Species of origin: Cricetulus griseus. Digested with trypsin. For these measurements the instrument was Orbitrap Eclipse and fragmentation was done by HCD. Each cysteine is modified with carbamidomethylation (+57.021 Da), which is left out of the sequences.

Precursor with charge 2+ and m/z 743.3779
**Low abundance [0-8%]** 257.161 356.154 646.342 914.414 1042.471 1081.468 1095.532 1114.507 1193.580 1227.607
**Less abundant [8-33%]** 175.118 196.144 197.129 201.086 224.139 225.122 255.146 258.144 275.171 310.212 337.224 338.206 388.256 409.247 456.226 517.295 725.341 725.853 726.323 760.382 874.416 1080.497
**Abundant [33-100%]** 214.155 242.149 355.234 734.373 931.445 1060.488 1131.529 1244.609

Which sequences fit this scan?
1. QLIAEGNNEELQK [0.99]

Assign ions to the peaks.
201.086 int. AE | 214.155 a2 | 224.139 b2-H2O | 225.122 b2-NH3 | 242.149 b2 | 257.161 y2-H2O | 258.144 y2-NH3 | 275.171 y2 | 337.224 b3-H2O | 338.206 b3-NH3 | 355.234 b3 | 388.256 y3 | 409.247 b4-NH3 | 517.295 y4 | 646.342 y5 | 734.373 precursor-H2O(2+) | 760.382 y6 | 914.414 y8-NH3 | 931.445 y8 | 1042.471 y9-H2O | 1060.488 y9 | 1080.497 b10-H2O | 1081.468 b10-NH3 | 1114.507 y10-NH3 | 1131.529 y10 | 1193.580 b11-H2O | 1244.609 y11

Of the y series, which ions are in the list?
y2, y3, y4, y5, y6, y8, y9, y10 and y11.

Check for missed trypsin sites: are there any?
No missed sites.

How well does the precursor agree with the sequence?
The mass error is -3.9 ppm, as the calculated m/z is 743.3808.

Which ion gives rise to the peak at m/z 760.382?
The peak at m/z 760.382 belongs to y6, i.e. the last 6 residues (NEELQK), charge 1+.